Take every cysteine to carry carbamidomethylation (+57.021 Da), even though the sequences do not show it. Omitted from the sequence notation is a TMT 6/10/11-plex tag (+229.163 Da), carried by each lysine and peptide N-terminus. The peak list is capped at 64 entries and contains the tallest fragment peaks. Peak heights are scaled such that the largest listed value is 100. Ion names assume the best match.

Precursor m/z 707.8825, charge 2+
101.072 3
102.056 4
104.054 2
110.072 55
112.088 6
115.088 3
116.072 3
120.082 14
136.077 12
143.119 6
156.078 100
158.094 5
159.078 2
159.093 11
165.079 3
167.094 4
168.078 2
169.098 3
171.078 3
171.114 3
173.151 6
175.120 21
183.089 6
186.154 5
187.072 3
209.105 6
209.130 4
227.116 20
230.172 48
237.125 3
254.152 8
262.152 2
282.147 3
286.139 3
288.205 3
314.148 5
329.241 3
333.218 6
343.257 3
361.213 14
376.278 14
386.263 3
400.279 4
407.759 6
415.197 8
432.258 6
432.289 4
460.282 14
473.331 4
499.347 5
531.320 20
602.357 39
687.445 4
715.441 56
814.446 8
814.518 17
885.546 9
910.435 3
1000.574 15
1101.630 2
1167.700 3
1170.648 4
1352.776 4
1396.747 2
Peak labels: 156.078 y1 | 227.116 y2 | 314.148 y3 | 415.197 y4 | 361.213 b1 | 460.282 b2 | 531.320 b3 | 602.357 b4 | 715.441 b5 | 814.518 b6 | 885.546 b7 | 1000.574 b8 | 1101.630 b9 | 209.105 y2-H2O | 1170.648 b10-H2O | 333.218 a1 | 432.289 a2 | 687.445 a5 | 143.119 internal VA-CO | 159.078 internal SA | 171.114 internal VA | 187.072 internal AD | 286.139 internal VAD | 104.054 imm. M | 110.072 imm. H | 230.172 whole tag
What it could be:
#1 MVAALVADTSAH (prob. 0.99)
Monoisotopic mass: 1413.7489 Da
Intensity explained: 70%
Bonds covered: 11 of 11
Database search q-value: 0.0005
Source protein: UDP-N-acetylmuramoyl-tripeptide--D-alanyl-D-alanine ligase (murF, Q0K6M0)
Residues: 455-466
Order not fixed by the main ion series: none

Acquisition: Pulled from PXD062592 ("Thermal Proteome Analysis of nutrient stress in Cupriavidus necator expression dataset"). The sample was taken from Cupriavidus necator H16. The sample: strain: H16; material: cells. The digestion used trypsin. Mass spectrometer: Q Exactive. Charge deconvolution was applied to those fragments whose charge was readable.